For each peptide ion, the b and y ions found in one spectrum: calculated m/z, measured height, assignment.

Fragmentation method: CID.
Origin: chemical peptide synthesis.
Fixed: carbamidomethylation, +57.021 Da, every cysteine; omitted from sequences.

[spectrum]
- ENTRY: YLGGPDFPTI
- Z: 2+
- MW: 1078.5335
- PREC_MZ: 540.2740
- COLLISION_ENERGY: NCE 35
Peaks
233.150: 21 y2;
277.155: 15 b2;
330.202: 83 y3;
334.176: 6 b3;
391.198: 9 b4;
477.271: 21 y4;
488.250: 15 b5;
603.277: 21 b6;
689.350: 9 y6;
746.372: 8 y7;
750.346: 100 b7;
803.393: 9 y8;
847.398: 9 b8;
948.446: 53 b9

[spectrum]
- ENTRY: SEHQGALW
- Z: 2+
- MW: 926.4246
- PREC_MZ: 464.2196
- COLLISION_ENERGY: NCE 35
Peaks
205.097: 44 y1;
318.181: 17 y2;
354.141: 4 b3;
362.175: 2 b7^2+;
446.240: 6 y4;
482.199: 2 b4;
539.221: 2 b5;
574.298: 3 y5;
610.258: 20 b6;
711.357: 3 y6;
723.342: 100 b7

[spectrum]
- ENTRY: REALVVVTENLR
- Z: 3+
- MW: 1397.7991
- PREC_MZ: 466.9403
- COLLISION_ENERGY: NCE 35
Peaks
175.119: 2 y1;
285.174: 3 b5^2+;
288.203: 4 y2;
316.672: 34 y5^2+;
334.708: 40 b6^2+;
357.188: 12 b3;
366.206: 53 y6^2+;
384.242: 100 b7^2+;
402.246: 20 y3;
415.740: 25 y7^2+;
434.766: 60 b8^2+;
470.272: 2 b4;
499.287: 5 b9^2+;
531.289: 43 y4;
556.309: 5 b10^2+;
569.341: 46 b5;
612.851: 9 b11^2+;
632.336: 84 y5;
668.409: 60 b6;
731.405: 26 y6;
767.477: 17 b7;
830.473: 4 y7

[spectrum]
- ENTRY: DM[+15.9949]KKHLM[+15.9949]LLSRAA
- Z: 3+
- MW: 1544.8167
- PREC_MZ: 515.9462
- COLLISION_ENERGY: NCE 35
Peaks
263.070: 8 b2;
385.205: 25 b6^2+;
389.218: 8 y7^2+;
404.225: 42 y4;
445.760: 25 y8^2+;
458.723: 33 b7^2+;
571.807: 17 b9^2+;
578.337: 58 y10^2+;
630.393: 67 y6;
642.384: 100 y11^2+;
777.429: 25 y7

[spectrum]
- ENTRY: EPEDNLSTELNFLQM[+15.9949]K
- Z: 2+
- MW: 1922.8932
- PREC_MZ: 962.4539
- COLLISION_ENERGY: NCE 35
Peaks
294.148: 7 y2;
422.207: 20 y3;
471.172: 7 b4;
535.291: 31 y4;
585.215: 2 b5;
613.808: 2 y10^2+;
670.350: 3 y11^2+;
682.359: 40 y5;
698.299: 8 b6;
727.371: 3 y12^2+;
785.331: 5 b7;
796.402: 68 y6;
849.406: 14 y14^2+;
886.379: 5 b8;
897.933: 7 y15^2+;
909.486: 50 y7;
1015.421: 5 b9;
1038.529: 38 y8;
1128.505: 6 b10;
1139.577: 51 y9;
1226.609: 100 y10;
1242.548: 3 b11;
1339.693: 27 y11;
1389.617: 5 b12;
1453.736: 11 y12;
1502.701: 6 b13;
1568.762: 5 y13;
1630.760: 3 b14;
1697.805: 1 y14;
1777.795: 2 b15